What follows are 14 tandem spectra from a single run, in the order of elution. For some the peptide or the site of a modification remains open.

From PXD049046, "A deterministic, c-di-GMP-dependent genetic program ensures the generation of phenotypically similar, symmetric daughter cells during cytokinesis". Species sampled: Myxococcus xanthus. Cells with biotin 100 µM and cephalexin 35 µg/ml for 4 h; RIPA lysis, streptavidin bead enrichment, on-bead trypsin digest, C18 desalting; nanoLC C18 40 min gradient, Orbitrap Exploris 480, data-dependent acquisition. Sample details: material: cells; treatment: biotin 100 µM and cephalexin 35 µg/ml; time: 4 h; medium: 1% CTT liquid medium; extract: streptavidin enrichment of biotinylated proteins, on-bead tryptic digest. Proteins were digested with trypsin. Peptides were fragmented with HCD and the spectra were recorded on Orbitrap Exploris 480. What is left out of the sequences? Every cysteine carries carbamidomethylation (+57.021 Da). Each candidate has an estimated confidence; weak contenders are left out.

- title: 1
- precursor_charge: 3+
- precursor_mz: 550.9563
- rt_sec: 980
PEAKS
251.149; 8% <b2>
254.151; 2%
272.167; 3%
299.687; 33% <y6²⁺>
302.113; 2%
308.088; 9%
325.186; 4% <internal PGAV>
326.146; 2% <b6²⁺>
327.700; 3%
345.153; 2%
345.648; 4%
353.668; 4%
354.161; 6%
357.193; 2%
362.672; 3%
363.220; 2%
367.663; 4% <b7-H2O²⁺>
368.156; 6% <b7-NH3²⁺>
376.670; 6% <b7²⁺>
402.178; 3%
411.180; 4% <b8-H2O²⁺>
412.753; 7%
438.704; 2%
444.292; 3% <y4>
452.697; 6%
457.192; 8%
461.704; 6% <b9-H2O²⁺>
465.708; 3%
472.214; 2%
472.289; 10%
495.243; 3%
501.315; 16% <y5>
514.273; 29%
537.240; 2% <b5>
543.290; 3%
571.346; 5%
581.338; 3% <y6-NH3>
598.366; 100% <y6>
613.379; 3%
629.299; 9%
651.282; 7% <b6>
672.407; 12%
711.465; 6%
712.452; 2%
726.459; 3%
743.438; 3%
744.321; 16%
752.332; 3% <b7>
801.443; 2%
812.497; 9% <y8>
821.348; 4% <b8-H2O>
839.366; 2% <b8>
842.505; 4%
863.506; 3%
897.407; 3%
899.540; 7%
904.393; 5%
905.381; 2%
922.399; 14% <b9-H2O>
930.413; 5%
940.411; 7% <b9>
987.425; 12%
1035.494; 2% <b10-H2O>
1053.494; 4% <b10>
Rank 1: LHN(+0.98)GNNTSTLPGAVVR
P(correct): 80%
Next best: LHNGN(+0.98)NTSTLPGAVVR (15%)
The doubt is over which residue is modified.

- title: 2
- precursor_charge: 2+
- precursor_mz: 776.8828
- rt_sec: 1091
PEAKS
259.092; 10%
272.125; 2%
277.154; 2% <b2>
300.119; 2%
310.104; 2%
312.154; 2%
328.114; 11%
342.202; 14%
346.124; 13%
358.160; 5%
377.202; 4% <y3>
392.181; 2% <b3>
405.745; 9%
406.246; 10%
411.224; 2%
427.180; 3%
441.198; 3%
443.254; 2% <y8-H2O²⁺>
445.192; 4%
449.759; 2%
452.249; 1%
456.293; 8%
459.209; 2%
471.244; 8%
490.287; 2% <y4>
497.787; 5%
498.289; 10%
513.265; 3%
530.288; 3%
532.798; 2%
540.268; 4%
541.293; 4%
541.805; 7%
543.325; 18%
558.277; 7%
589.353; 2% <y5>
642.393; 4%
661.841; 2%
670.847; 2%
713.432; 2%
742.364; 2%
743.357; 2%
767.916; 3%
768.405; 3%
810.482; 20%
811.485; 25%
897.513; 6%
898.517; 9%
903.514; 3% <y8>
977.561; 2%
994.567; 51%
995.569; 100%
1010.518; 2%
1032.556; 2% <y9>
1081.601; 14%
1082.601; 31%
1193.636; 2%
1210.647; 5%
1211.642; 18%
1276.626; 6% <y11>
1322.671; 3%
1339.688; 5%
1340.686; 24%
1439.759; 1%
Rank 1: LYDEESQVVITEK
P(correct): 80%
Next best: another sequence or form (20%)

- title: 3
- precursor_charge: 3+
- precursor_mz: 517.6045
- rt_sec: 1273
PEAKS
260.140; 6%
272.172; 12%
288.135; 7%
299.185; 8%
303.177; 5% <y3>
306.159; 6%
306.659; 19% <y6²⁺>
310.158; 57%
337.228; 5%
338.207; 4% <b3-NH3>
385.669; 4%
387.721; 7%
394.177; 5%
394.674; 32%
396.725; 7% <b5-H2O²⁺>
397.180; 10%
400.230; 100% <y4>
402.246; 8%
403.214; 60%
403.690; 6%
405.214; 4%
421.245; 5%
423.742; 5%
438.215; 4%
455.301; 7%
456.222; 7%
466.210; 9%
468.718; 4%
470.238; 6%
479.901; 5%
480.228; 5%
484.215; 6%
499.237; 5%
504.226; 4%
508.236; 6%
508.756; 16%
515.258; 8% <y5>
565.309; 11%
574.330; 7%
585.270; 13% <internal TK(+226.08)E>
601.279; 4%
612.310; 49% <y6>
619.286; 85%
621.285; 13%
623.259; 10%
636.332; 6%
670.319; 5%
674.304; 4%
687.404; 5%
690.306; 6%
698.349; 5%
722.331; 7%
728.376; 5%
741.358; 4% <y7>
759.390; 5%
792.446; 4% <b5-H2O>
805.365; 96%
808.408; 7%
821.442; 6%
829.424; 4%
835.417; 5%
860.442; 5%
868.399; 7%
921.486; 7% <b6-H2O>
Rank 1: QLITK(+226.08)EPDPAGR
P(correct): 40%
Next best: another sequence or form (60%)

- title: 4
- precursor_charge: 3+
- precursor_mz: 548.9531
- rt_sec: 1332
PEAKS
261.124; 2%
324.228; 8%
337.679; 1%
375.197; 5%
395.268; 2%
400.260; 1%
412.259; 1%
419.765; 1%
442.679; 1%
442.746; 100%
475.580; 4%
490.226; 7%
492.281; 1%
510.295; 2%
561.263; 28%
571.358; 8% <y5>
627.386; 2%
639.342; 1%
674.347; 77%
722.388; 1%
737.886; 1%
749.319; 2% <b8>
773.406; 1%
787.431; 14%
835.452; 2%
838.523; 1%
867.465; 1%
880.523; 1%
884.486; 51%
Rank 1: M(+15.99)TVAGASDPNLPVSIR isolated at M+1
P(correct): 40%
Next best: another sequence or form (60%)

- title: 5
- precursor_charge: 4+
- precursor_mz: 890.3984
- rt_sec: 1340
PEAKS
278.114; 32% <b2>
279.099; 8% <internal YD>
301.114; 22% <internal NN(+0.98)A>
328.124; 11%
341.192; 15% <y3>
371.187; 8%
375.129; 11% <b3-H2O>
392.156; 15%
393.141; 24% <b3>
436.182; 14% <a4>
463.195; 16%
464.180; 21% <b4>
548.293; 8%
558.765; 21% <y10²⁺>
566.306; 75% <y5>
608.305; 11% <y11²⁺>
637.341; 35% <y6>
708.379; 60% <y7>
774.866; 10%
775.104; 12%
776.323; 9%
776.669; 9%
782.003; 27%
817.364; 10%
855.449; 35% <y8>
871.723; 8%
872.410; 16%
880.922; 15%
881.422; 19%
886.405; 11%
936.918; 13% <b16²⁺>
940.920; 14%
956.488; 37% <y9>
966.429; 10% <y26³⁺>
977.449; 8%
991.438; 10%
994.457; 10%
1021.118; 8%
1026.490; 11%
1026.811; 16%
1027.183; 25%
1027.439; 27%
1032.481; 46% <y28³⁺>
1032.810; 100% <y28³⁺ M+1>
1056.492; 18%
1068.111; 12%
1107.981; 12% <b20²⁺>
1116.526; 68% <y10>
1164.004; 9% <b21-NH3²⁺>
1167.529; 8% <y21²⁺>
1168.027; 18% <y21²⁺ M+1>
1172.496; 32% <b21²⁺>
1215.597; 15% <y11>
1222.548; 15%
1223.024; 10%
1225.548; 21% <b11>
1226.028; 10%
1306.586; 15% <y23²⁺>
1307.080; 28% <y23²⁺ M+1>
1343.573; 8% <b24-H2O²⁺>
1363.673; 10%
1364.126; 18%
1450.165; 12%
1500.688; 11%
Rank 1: YNN(+0.98)APTTALYDCRPYAGGNNEVCTFAAPQHGK
P(correct): 25%
Next best: YN(+0.98)NAPTTALYDCRPYAGGNNEVCTFAAPQHGK (20%); YNNAPTTALYDCRPYAGGNN(+0.98)EVCTFAAPQHGK (20%); YNNAPTTALYDCRPYAGGN(+0.98)NEVCTFAAPQHGK (15%); another sequence or form (20%)
The doubt is over which residue is modified.

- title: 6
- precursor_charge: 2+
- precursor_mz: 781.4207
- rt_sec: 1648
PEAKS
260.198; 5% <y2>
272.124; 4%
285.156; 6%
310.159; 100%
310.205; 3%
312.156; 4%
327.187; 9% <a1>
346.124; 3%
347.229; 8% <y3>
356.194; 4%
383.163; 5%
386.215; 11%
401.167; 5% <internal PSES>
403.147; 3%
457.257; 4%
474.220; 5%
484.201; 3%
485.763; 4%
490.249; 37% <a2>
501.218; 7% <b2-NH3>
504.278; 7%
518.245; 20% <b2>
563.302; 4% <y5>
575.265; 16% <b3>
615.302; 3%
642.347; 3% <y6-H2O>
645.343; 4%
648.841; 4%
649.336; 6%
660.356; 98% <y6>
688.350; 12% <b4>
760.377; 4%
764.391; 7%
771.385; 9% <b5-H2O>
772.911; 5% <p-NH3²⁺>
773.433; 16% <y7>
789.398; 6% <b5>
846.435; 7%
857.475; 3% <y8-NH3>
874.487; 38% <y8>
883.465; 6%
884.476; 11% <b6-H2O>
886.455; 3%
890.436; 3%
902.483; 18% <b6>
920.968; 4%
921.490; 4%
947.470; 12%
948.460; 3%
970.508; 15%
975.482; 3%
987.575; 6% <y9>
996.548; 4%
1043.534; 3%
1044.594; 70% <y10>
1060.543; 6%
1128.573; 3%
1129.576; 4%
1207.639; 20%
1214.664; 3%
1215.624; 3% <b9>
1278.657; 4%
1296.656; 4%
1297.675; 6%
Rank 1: K(+226.08)YGITIPSESLK
P(correct): 90%
Monoisotopic mass: 1560.8222 Da | Bonds covered: 8 of 11 | Order taken from the database: K1-Y2, S8-E9, L11-K12

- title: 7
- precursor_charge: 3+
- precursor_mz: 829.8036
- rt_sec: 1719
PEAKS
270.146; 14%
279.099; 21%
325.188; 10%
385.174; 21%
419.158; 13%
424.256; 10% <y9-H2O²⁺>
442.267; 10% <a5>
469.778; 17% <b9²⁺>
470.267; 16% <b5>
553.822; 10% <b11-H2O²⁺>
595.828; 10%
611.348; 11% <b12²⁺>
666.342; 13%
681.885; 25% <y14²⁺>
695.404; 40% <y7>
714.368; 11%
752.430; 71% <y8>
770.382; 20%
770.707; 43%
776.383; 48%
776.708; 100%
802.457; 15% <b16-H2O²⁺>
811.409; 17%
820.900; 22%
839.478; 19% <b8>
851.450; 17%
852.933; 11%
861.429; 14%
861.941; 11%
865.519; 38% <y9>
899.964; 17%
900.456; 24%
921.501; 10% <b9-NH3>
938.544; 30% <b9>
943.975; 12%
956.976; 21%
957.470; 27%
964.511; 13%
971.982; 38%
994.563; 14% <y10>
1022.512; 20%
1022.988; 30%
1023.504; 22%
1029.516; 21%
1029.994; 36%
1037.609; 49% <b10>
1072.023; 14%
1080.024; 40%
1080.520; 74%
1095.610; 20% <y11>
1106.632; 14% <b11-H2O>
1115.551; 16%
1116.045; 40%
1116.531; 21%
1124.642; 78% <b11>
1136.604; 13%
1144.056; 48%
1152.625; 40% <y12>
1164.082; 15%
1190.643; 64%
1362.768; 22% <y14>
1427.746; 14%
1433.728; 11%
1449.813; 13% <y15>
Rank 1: VVVGDRVNVVSPLGTELGPSGPIPK isolated at M+1
P(correct): 99%
Monoisotopic mass: 2485.3904 Da | Bonds covered: 12 of 24 | Order taken from the database: V1-D5, R6-N8, P19-K25

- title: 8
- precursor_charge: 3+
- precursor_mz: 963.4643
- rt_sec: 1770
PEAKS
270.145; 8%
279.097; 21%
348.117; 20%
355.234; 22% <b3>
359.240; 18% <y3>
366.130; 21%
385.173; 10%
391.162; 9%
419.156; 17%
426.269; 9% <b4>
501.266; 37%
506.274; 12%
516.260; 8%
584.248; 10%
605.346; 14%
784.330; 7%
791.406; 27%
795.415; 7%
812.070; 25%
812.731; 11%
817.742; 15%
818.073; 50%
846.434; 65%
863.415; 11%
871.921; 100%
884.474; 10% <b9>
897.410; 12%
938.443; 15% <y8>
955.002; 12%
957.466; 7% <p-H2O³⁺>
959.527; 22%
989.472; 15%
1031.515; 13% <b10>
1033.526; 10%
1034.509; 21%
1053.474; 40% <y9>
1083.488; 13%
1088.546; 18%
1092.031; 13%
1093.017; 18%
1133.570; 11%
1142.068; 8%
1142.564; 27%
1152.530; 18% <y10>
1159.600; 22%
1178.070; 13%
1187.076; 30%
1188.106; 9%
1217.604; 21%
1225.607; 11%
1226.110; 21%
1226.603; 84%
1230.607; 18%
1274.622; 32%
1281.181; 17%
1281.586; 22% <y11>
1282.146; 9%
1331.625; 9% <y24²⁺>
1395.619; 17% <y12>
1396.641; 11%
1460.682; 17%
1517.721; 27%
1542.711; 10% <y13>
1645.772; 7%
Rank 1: LIQAQSTAAM(+15.99)LTTFNEVDM(+31.99)GEVMALR
P(correct): 25%
Next best: LIQAQSTAAM(+15.99)LTTFNEVDMGEVM(+31.99)ALR (15%); another sequence or form (60%)
The doubt is over which residue is modified.

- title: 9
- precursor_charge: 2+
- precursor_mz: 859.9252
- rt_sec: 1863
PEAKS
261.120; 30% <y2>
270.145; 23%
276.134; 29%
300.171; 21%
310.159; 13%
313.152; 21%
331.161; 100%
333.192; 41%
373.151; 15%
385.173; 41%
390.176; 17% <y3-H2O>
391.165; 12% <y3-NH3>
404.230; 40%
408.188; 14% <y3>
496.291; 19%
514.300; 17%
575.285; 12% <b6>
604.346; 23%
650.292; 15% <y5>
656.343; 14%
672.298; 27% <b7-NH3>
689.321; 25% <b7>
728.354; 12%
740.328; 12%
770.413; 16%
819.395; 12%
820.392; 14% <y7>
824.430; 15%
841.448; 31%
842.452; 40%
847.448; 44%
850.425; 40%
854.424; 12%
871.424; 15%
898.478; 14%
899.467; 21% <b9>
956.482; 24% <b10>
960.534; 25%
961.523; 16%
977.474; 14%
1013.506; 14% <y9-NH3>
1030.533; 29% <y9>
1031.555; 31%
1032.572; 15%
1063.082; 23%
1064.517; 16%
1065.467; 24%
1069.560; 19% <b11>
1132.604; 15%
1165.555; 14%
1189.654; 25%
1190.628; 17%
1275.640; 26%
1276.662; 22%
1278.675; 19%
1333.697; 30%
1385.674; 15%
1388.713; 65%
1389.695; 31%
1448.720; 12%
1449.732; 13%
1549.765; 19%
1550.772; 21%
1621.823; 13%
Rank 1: VGAFAENPLGLQNFQN
P(correct): 90%
Monoisotopic mass: 1717.8424 Da | Bonds covered: 7 of 15 | Order taken from the database: V1-E6, P8-L9, Q12-N13, Q15-N16

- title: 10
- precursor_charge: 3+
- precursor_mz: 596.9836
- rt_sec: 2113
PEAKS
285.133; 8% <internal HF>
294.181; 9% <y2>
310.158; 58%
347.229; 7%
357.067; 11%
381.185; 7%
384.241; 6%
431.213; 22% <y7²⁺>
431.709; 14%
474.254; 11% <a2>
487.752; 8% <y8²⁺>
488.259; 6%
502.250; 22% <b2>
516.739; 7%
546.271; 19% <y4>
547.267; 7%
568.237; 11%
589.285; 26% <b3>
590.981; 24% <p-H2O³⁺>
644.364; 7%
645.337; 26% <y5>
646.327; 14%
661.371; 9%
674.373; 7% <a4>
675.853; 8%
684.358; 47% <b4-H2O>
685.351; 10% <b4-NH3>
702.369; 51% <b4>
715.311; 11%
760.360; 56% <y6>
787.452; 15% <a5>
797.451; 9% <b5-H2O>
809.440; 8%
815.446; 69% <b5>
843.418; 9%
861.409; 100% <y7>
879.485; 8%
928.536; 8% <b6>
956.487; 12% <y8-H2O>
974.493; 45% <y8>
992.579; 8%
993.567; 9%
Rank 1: K(+226.08)FSLILTDVDHFK
P(correct): 90%
Monoisotopic mass: 1787.9280 Da | Bonds covered: 9 of 12 | Order taken from the database: K1-F2, D10-H11, F12-K13

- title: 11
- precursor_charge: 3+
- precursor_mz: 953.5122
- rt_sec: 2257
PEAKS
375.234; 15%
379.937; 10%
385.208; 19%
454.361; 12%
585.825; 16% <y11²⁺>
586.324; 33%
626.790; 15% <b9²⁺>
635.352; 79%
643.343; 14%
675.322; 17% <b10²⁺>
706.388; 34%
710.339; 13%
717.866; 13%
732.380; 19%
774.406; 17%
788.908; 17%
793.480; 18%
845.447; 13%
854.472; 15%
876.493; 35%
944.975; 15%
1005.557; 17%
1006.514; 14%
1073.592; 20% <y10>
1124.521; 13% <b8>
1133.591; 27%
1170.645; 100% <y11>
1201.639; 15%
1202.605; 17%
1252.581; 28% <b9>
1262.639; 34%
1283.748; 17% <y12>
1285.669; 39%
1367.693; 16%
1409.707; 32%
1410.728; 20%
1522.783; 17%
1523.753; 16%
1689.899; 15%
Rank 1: FLDAHDK(+226.08)AQPLLLPGEIQSLSIAR
P(correct): 30%
Next best: another sequence or form (70%)

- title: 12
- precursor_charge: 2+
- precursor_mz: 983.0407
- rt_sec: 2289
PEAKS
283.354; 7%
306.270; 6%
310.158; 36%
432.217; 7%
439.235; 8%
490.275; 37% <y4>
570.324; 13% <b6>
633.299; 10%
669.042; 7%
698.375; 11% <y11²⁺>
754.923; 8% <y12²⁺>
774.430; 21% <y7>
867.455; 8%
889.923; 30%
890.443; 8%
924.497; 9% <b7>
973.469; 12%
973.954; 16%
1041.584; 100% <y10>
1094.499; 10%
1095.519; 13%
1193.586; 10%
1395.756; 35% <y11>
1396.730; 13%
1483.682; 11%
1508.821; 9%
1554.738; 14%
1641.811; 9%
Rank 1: SALNALK(+226.08)GPLGNLPAFR
P(correct): 40%
Next best: another sequence or form (60%)

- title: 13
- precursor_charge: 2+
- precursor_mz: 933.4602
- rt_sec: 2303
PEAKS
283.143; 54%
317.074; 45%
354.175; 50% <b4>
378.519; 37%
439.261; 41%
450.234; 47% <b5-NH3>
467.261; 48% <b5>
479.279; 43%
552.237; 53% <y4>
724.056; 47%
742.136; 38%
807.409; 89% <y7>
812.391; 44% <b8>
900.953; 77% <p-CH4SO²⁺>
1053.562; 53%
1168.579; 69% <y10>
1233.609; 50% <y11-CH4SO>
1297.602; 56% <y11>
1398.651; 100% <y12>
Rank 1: APANLTEDFVAALTEM(+15.99)R isolated at M+1
P(correct): 90%
Monoisotopic mass: 1863.9037 Da | Bonds covered: 7 of 16 | Order taken from the database: A1-N4, F9-V10, A11-L13, T14-R17

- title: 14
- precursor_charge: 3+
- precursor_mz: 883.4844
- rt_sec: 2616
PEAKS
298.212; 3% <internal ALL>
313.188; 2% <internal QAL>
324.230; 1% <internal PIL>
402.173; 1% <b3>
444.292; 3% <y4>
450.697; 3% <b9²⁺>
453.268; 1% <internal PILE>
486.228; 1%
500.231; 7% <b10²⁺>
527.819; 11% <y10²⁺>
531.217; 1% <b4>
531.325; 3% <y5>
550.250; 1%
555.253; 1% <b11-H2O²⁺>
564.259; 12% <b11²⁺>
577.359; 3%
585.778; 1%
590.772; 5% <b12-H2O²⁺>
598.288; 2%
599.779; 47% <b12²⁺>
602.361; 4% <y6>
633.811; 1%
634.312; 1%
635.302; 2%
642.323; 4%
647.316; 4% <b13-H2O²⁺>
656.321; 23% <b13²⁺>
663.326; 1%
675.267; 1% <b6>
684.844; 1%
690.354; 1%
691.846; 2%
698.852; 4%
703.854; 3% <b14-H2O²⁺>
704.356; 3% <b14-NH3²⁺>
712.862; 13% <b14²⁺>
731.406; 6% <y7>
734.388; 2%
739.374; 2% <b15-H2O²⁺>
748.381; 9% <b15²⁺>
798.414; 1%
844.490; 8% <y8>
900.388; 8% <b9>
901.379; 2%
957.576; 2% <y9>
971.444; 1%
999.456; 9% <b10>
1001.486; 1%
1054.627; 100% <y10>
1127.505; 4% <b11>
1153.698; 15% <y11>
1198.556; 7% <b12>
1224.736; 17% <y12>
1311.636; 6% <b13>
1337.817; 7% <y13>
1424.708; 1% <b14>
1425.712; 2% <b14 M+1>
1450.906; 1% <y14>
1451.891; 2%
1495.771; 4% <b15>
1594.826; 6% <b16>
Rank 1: THYEGSGPAVQALLAVPILEASGLVR
P(correct): 99%
Monoisotopic mass: 2647.4334 Da | Bonds covered: 17 of 25 | Order taken from the database: T1-Y3, G5-S6, G7-A9, G23-R26